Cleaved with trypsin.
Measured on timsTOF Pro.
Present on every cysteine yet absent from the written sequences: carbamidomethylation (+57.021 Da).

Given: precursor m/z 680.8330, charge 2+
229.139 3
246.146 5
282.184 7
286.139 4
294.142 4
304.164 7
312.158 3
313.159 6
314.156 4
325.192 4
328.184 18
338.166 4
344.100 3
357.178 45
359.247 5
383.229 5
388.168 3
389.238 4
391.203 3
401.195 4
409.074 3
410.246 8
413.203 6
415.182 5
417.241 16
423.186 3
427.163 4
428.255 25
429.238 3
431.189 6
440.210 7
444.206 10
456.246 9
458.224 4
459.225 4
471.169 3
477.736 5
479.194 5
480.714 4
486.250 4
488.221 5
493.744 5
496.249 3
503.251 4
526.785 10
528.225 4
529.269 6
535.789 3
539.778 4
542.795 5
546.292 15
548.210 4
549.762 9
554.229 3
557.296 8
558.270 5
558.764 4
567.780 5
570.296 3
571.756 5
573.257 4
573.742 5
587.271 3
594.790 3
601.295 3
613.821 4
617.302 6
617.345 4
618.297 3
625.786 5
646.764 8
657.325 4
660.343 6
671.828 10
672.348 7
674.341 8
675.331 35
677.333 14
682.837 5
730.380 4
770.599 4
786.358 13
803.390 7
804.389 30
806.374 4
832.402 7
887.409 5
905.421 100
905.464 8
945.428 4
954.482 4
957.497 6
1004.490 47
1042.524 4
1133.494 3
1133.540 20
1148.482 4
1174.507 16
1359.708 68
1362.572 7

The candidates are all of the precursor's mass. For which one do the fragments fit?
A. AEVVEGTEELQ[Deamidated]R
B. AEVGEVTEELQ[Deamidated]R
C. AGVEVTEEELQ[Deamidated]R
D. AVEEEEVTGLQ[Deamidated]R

Which one? C, AGVEVTEEELQ[Deamidated]R.

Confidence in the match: 99%
Fragment ions:
* 286.14 = internal GVE
* 304.16 = y2+
* 357.18 = b4+
* 417.24 = y3+
* 428.26 = a5+
* 429.24 = internal VEVT
* 444.21 = y7-H2O++
* 456.25 = b5+
* 493.74 = y8-H2O++
* 529.27 = y4-NH3+
* 546.29 = y4+
* 557.30 = b6+
* 558.27 = y9-H2O++
* 558.76 = y9-NH3++
* 657.33 = y5-H2O+
* 671.83 = p-H2O++
* 675.33 = y5+
* 786.36 = y6-H2O+
* 804.39 = y6+
* 887.41 = y7-H2O+
* 905.42 = y7+
* 1004.49 = y8+
* 1133.54 = y9+